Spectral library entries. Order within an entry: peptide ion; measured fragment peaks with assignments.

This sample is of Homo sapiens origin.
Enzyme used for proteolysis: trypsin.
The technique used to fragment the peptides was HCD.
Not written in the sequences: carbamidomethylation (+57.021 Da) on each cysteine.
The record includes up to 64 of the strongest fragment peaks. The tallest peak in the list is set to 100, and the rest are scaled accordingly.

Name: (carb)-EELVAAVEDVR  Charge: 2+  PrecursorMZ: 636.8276
(102.05;11) "Imm-E"
(102.97;4)
(106.59;5)
(117.19;5)
(126.09;5)
(128.32;6)
(129.61;5)
(143.54;5)
(145.06;14) "a1"
(166.59;8)
(173.06;82) "b1"
(175.12;20) "y1"
(215.14;5)
(219.57;4)
(232.32;5)
(247.07;5)
(274.19;83) "y2"
(302.10;100) "b2"
(340.76;5)
(364.09;5)
(372.19;6) "y3-17"
(387.19;12) "a3"
(389.21;5)
(415.18;42) "b3"
(447.16;4)
(461.20;5)
(466.25;4)
(466.26;4)
(499.06;5)
(514.25;15) "b4"
(518.26;9) "y4"
(586.26;4)
(588.23;5)
(617.33;15) "y5"
(679.61;5)
(688.36;34) "y6"
(717.02;5)
(735.26;5)
(759.40;93) "y7"
(765.34;4)
(858.47;38) "y8"
(971.56;11) "y9"
(993.48;5)
(1014.36;6)
(1018.33;5)
(1100.62;4)
(1137.66;6)
(1166.36;5)
(1170.69;5)
(1212.48;4)
(1276.02;5)
Reliability: high